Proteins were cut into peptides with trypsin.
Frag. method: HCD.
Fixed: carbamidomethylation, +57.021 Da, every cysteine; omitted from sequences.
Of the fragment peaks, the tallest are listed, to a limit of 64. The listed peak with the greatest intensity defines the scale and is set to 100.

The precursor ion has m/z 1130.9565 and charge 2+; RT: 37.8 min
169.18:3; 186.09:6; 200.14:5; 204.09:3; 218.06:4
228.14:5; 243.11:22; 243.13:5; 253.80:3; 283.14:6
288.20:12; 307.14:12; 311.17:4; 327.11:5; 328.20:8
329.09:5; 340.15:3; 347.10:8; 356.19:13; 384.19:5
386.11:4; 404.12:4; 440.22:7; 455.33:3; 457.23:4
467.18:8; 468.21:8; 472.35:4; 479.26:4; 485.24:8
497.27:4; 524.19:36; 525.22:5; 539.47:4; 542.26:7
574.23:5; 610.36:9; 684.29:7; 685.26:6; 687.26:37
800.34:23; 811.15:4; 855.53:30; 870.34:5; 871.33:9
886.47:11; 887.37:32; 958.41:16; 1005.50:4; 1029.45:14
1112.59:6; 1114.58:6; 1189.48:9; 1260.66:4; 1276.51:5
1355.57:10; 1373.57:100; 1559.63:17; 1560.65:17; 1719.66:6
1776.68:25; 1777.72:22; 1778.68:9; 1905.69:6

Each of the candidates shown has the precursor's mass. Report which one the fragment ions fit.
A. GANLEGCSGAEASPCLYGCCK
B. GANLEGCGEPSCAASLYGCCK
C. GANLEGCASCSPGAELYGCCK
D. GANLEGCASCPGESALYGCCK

Candidate B: GANLEGCGEPSCAASLYGCCK. The counts of b and y ions that match are 13 for A, 17 for B, 13 for C and 14 for D.

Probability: 0.99
Fragment ions:
186.09 AN internal
200.14 NL-CO internal
218.06 GC internal
228.14 NL internal
243.11 b3+
307.14 y2+
328.20 a4+
329.09 EGC-H2O internal
347.10 EGC internal
356.19 b4+
404.12 EGCG internal
467.18 y3+
468.21 b5-NH3+
485.24 b5+
524.19 y4+
542.26 b6+
685.26 b7-NH3+
687.26 y5+
800.34 y6+
870.34 b9-H2O+
871.33 b9-NH3+
958.41 y8+
1029.45 y9+
1189.48 y10+
1276.51 y11+
1373.57 y12+
1559.63 y14+
1719.66 y15+
1776.68 y16+
1777.72 b18-NH3+